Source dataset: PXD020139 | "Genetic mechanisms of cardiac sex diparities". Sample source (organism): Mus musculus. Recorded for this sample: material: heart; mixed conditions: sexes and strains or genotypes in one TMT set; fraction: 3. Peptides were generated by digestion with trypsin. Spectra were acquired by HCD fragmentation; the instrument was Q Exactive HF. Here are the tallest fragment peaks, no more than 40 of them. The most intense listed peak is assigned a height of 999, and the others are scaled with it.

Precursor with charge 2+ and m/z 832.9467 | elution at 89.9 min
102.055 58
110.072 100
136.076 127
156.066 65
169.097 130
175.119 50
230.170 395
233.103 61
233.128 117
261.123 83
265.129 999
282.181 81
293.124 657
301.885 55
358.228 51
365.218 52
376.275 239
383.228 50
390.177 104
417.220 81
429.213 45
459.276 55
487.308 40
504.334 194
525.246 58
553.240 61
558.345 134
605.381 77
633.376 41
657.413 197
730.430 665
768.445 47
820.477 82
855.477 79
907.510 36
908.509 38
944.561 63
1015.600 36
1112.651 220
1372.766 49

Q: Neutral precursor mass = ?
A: (m/z − 1.00728) × 2 = 1663.879 Da.

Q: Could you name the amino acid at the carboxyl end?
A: K (lysine).

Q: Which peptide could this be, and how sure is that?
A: [Acetyl]-SYPYPALTPEQK[TMT6plex]
Probability: 0.90

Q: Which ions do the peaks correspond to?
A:
102.06 a1+
136.08 imm Y
230.17 cleaved tag
282.18 int. PAL
376.28 y1+
383.23 int. PALT
429.21 int. PYPA
487.31 y2-NH3+
504.33 y2+
633.38 y3+
730.43 y4+
944.56 y6+
1015.60 y7+
1112.65 y8+
1372.77 y10+

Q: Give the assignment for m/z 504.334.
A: The ion at m/z 504.334 is y2+, corresponding to the last 2 residues (QK), charge 1+.

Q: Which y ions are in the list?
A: y1, y2, y3, y4, y6, y7, y8 and y10.

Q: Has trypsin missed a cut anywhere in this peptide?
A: No.